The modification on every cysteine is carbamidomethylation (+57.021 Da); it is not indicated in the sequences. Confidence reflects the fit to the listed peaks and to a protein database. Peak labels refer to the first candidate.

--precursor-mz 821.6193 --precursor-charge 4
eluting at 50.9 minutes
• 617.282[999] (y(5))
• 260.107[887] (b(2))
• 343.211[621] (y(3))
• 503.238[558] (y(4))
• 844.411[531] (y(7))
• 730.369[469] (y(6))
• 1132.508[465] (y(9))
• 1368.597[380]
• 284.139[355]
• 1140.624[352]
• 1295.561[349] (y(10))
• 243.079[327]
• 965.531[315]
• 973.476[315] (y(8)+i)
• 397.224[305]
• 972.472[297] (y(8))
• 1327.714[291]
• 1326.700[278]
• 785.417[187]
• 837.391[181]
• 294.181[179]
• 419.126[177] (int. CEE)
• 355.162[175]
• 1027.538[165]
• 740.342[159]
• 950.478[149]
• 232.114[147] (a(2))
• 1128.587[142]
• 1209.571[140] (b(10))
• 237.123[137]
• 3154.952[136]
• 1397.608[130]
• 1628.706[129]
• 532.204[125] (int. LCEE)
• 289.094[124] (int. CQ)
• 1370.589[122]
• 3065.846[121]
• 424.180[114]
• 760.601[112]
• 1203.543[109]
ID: VCPICSHELLCEEIFTYCQNLNCPAR [0.90]
Modifications: only the fixed ones
Share of listed intensity explained: 55%
Protein's organism: Helicobacter pylori
Observed mass: 3282.448 Da
Residues whose order the peaks leave open: V1-C2, P3-L10, C11-T16, P24-R26

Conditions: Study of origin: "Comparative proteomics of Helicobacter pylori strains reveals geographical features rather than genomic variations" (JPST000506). Conditions of this sample: organism: Helicobacter pylori. The digestion used trypsin.